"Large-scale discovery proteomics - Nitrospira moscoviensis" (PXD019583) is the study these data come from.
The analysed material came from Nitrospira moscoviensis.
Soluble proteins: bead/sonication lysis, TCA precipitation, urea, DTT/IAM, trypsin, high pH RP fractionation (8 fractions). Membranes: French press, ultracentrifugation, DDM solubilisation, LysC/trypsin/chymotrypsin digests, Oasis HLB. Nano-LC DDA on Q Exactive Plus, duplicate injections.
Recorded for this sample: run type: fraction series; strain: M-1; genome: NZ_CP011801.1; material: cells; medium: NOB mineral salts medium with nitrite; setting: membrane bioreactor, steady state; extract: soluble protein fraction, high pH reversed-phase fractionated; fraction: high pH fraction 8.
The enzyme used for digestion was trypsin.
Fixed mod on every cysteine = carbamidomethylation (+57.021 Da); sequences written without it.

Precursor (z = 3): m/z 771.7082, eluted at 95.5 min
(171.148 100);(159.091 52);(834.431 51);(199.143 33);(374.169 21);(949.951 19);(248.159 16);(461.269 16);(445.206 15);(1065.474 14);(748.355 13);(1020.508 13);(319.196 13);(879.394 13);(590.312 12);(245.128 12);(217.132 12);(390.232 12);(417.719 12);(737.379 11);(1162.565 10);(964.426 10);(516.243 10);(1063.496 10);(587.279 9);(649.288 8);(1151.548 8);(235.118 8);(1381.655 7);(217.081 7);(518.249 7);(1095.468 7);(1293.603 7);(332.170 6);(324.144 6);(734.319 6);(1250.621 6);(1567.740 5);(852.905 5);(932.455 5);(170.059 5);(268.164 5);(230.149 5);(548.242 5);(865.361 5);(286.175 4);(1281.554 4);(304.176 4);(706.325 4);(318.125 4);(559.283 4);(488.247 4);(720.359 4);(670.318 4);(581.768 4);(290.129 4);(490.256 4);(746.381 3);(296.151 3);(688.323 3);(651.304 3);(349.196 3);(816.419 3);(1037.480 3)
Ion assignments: 248.159 y2, 319.196 y3, 390.232 y4, 461.269 y5, 590.312 y6, 737.379 y7, 834.431 y8, 417.719 y8^2+, 1020.508 y9, 1151.548 y10, 1250.621 y11, 1381.655 y12, 1567.740 y13, 852.905 y14^2+, 949.951 y16^2+, 199.143 b2, 286.175 b3, 746.381 b7, 932.455 b8, 1063.496 b9, 1162.565 b10, 1293.603 b11, 230.149 y2-H2O, 720.359 y7-NH3, 816.419 y8-H2O, 268.164 b3-H2O, 171.148 a2, 217.081 internal SE, 217.132 internal PF-CO, 235.118 internal PH, 245.128 internal PF, 290.129 internal WM-CO, 296.151 internal HW-CO, 318.125 internal WM, 324.144 internal HW, 332.170 internal PPH, 374.169 internal PFE, 445.206 internal PFEA, 516.243 internal PFEAA, 518.249 internal PPHW, 587.279 internal PFEAAA, 649.288 internal PPHWM, 651.304 internal PHWMV, 748.355 internal PPHWMV, 159.091 Imm-W
Suggested sequence: VVSEPPHWMVMWPFEAAATK
Reliability: confident
Chemical formula: C109H157N25O27S2
Share of listed intensity explained: 85%
Cleavages seen: 16 of 19
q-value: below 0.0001
Taxon: Nitrospira moscoviensis